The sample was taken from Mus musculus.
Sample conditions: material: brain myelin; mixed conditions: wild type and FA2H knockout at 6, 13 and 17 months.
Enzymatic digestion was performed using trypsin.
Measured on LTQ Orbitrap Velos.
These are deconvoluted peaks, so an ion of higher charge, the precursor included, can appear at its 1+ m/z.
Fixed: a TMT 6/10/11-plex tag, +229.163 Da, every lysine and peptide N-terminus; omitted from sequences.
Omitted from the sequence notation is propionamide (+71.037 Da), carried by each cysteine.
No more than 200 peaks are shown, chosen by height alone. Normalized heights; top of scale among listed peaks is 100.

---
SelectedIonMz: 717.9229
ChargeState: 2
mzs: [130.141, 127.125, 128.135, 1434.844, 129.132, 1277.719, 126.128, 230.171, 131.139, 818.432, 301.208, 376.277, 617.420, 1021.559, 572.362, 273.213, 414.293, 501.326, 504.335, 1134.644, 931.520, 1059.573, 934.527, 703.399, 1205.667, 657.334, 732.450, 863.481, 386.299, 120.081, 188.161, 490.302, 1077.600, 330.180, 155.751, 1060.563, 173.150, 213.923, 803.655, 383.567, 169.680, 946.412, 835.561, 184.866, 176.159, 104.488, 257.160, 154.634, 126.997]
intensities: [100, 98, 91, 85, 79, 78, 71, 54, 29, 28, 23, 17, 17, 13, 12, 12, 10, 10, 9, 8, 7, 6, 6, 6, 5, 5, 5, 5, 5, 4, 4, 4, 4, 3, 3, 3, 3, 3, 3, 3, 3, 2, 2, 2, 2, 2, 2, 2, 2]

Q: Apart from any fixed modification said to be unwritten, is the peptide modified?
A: No, nothing to report.

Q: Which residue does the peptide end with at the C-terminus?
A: Residue: lysine (K).

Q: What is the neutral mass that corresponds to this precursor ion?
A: With 1.00728 as the proton mass, (m/z − 1.00728) × 2 = 1433.831 Da.

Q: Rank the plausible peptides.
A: ALSAMDLQK (very high, 99%)

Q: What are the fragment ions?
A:
376.277,y1
504.335,y2
617.420,y3
732.450,y4
863.481,y5
934.527,y6
1021.559,y7
1134.644,y8
301.208,b1
414.293,b2
501.326,b3
572.362,b4
703.399,b5
818.432,b6
931.520,b7
1059.573,b8
273.213,a1
386.299,a2
1434.844,prec
230.171,whole tag
126.128,reporter
127.125,reporter
128.135,reporter
129.132,reporter
130.141,reporter
131.139,reporter

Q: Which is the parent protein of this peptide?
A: Charged multivesicular body protein 1a (Chmp1a, Q921W0), residues 99 to 107.